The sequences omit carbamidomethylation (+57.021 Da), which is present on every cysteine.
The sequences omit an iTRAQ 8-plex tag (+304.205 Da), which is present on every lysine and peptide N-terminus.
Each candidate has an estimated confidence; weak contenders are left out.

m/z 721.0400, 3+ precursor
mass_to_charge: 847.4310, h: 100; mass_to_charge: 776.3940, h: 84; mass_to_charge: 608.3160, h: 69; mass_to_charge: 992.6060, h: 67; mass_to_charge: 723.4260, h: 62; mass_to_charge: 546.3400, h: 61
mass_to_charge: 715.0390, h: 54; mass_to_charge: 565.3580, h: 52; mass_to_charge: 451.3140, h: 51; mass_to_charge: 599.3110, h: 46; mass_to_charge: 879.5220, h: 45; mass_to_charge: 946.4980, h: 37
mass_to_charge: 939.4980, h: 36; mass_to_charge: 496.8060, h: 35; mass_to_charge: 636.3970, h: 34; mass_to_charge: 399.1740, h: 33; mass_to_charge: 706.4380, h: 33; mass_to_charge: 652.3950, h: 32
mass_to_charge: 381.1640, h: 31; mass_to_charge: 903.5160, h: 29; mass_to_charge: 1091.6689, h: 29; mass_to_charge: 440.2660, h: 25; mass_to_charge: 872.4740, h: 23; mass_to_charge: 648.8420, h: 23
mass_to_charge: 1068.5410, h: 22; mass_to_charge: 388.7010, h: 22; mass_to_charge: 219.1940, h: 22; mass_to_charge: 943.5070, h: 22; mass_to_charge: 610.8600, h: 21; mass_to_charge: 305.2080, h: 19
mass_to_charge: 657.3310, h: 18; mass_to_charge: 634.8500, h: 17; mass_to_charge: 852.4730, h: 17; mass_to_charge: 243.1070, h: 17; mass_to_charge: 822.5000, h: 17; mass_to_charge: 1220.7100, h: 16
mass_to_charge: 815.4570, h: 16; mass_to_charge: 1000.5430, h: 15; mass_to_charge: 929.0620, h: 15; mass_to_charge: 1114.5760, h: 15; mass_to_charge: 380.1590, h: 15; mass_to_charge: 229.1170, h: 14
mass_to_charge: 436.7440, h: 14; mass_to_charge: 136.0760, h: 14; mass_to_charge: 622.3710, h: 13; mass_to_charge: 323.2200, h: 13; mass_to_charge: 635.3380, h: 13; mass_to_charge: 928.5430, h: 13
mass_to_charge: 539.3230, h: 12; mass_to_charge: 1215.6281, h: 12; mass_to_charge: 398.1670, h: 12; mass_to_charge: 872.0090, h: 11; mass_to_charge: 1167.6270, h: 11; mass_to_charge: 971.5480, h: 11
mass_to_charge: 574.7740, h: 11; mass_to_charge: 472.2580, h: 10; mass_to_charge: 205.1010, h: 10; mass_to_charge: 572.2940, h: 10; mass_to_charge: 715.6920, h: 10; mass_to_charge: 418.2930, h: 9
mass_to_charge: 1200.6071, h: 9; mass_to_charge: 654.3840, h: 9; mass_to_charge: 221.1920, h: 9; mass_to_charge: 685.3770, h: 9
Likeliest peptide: SFIYGAGNTVAPDELFR - confident, 99%
Mods: only the fixed ones
Molecular formula: C92[13C]7H149N24[15N]O29
Monoisotopic mass: 2160.1158 Da
Mass error: -8.2 ppm
Matched intensity: 29%
Bond coverage: 9 of 16
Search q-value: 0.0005
Species: Phaeodactylum tricornutum
Neutral mass: 2160.098 Da
Order not shown by the fragments: S1-I3, P12-R17
Assignments:
mass_to_charge: 847.4310, h: 100, id: y7; mass_to_charge: 776.3940, h: 84, id: y6; mass_to_charge: 608.3160, h: 69, id: n/a; mass_to_charge: 992.6060, h: 67, id: n/a; mass_to_charge: 723.4260, h: 62, id: n/a; mass_to_charge: 546.3400, h: 61, id: n/a
mass_to_charge: 715.0390, h: 54, id: prec-H2O(3+); mass_to_charge: 565.3580, h: 52, id: n/a; mass_to_charge: 451.3140, h: 51, id: n/a; mass_to_charge: 599.3110, h: 46, id: n/a; mass_to_charge: 879.5220, h: 45, id: n/a; mass_to_charge: 946.4980, h: 37, id: y8
mass_to_charge: 939.4980, h: 36, id: n/a; mass_to_charge: 496.8060, h: 35, id: n/a; mass_to_charge: 636.3970, h: 34, id: n/a; mass_to_charge: 399.1740, h: 33, id: n/a; mass_to_charge: 706.4380, h: 33, id: n/a; mass_to_charge: 652.3950, h: 32, id: b3
mass_to_charge: 381.1640, h: 31, id: n/a; mass_to_charge: 903.5160, h: 29, id: n/a; mass_to_charge: 1091.6689, h: 29, id: n/a; mass_to_charge: 440.2660, h: 25, id: n/a; mass_to_charge: 872.4740, h: 23, id: b5; mass_to_charge: 648.8420, h: 23, id: n/a
mass_to_charge: 1068.5410, h: 22, id: n/a; mass_to_charge: 388.7010, h: 22, id: y6(2+); mass_to_charge: 219.1940, h: 22, id: n/a; mass_to_charge: 943.5070, h: 22, id: b6; mass_to_charge: 610.8600, h: 21, id: n/a; mass_to_charge: 305.2080, h: 19, id: n/a
mass_to_charge: 657.3310, h: 18, id: n/a; mass_to_charge: 634.8500, h: 17, id: n/a; mass_to_charge: 852.4730, h: 17, id: n/a; mass_to_charge: 243.1070, h: 17, id: internal AGN; mass_to_charge: 822.5000, h: 17, id: n/a; mass_to_charge: 1220.7100, h: 16, id: n/a
mass_to_charge: 815.4570, h: 16, id: b4; mass_to_charge: 1000.5430, h: 15, id: b7; mass_to_charge: 929.0620, h: 15, id: n/a; mass_to_charge: 1114.5760, h: 15, id: b8; mass_to_charge: 380.1590, h: 15, id: n/a; mass_to_charge: 229.1170, h: 14, id: n/a
mass_to_charge: 436.7440, h: 14, id: n/a; mass_to_charge: 136.0760, h: 14, id: Imm-Y; mass_to_charge: 622.3710, h: 13, id: n/a; mass_to_charge: 323.2200, h: 13, id: n/a; mass_to_charge: 635.3380, h: 13, id: n/a; mass_to_charge: 928.5430, h: 13, id: n/a
mass_to_charge: 539.3230, h: 12, id: n/a; mass_to_charge: 1215.6281, h: 12, id: b9; mass_to_charge: 398.1670, h: 12, id: n/a; mass_to_charge: 872.0090, h: 11, id: n/a; mass_to_charge: 1167.6270, h: 11, id: n/a; mass_to_charge: 971.5480, h: 11, id: n/a
mass_to_charge: 574.7740, h: 11, id: n/a; mass_to_charge: 472.2580, h: 10, id: n/a; mass_to_charge: 205.1010, h: 10, id: n/a; mass_to_charge: 572.2940, h: 10, id: y10-H2O(2+); mass_to_charge: 715.6920, h: 10, id: n/a; mass_to_charge: 418.2930, h: 9, id: n/a
mass_to_charge: 1200.6071, h: 9, id: y11-H2O; mass_to_charge: 654.3840, h: 9, id: n/a; mass_to_charge: 221.1920, h: 9, id: n/a; mass_to_charge: 685.3770, h: 9, id: n/a

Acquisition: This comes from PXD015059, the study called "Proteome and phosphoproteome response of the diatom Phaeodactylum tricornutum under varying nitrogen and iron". Organism of origin: Phaeodactylum tricornutum. Conditions of this sample: material: cells. enzyme=trypsin. The peptides were measured on LTQ Orbitrap Velos.